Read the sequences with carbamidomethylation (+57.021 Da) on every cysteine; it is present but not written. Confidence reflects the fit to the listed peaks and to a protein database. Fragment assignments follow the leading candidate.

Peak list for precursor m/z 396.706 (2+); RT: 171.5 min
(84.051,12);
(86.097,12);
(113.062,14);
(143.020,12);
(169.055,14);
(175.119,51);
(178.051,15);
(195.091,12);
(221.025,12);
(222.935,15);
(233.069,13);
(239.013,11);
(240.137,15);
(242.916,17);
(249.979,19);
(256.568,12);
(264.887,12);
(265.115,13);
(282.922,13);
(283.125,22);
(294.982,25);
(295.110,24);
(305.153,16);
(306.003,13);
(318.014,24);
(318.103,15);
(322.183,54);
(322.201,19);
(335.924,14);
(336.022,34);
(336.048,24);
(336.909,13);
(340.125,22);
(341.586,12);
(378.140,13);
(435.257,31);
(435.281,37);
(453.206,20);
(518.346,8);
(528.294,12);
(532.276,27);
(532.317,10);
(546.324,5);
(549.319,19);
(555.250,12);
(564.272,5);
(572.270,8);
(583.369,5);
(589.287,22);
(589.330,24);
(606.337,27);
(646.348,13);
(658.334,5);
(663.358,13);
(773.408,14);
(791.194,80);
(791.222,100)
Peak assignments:
imm. L/I: 86.097
b2-H2O: 169.055
y1: 175.119
y2-NH3: 305.153
y2: 322.183
b4-H2O: 340.125
y3: 435.281
b5-H2O: 453.206
y4-NH3: 532.276
y4: 549.319
y5: 606.337
y6-NH3: 646.348
y6: 663.358
Proposed sequence: EGGNLFR
P(correct): 95%
PTMs: none; Chemical formula: C34H53N11O11; Bonds covered: 6 of 6; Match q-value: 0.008; Neutral mass: 791.397 Da; Residues the ladder does not order: none

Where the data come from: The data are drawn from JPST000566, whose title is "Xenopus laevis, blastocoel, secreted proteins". Material from Xenopus laevis was analysed. The protein sample was treated with trypsin for digestion.